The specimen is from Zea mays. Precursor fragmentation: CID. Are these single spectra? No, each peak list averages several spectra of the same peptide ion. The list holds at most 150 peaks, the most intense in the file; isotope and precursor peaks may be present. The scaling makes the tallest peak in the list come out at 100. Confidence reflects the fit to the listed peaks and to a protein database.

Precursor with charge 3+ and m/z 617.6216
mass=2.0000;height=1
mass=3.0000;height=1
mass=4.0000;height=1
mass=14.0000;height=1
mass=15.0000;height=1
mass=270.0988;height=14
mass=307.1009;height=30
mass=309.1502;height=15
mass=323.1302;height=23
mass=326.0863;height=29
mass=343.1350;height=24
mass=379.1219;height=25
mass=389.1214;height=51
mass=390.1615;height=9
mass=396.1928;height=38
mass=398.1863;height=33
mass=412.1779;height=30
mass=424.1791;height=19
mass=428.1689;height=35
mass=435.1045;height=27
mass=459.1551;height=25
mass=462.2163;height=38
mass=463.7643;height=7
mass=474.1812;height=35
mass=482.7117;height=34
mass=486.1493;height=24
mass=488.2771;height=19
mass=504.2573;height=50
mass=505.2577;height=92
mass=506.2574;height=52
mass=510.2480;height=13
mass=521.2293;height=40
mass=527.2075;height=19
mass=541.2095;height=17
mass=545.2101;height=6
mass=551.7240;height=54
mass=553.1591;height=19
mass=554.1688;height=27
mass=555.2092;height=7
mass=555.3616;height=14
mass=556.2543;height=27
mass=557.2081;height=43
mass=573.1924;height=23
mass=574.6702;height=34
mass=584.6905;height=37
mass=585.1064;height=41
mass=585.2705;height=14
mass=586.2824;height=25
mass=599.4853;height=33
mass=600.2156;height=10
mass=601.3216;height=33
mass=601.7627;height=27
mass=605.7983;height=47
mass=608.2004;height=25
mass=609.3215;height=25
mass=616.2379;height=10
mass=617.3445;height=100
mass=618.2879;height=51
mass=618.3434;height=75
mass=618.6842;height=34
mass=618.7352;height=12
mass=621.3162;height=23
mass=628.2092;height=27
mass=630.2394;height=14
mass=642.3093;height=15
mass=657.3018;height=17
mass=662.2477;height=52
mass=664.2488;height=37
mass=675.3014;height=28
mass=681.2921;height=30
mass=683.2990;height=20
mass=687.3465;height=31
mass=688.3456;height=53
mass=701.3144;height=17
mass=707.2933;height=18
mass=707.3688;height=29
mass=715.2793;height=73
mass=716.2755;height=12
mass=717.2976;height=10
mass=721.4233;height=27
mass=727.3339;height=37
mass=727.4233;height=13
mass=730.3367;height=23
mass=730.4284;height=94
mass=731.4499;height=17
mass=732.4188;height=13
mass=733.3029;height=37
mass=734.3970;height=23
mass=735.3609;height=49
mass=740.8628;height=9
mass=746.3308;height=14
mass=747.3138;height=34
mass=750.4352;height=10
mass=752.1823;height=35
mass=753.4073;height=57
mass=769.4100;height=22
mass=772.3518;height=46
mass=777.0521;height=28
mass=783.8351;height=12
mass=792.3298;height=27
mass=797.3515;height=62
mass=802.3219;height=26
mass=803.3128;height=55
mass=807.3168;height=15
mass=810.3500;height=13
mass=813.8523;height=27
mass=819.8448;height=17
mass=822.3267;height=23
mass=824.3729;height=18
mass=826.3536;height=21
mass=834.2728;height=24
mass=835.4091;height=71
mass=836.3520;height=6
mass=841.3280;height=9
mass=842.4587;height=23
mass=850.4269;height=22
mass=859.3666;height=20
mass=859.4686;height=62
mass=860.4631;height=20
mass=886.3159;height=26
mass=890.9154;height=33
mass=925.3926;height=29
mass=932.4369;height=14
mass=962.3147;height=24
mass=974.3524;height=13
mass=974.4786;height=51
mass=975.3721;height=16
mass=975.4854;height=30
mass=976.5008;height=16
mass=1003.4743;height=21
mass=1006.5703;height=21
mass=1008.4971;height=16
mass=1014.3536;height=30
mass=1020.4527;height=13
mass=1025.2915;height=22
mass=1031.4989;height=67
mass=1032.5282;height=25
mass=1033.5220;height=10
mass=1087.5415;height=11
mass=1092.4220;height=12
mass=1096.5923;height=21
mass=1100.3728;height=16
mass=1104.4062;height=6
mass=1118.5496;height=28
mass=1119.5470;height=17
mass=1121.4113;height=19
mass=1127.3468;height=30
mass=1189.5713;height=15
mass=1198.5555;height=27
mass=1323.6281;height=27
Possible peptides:
1) AASEDTSASGDELIEDLK (confidence 90%)
Modified residues: none
Monoisotopic mass: 1849.8429 Da
Fragment ions: y4 at 504.26; y6 at 730.43; y7 at 859.47; y8 at 974.48; y9 at 1031.50; y10 at 1118.55; y11 at 1189.57; b5 at 474.18; b7 at 662.25; b8 at 733.30; b12 at 1121.41; y7-NH3 at 842.46; y11-H2O^2 at 586.28; b6-H2O at 557.21; b8-H2O at 715.28; b9-H2O at 802.32; b10-H2O at 859.37; b11-H2O at 974.35; int SGDE at 389.12; b8-H2O M+1 at 716.28; y7 M+1 at 860.46; y8 M+1 at 975.49; y8 M+2 at 976.50; y10 M+1 at 1119.55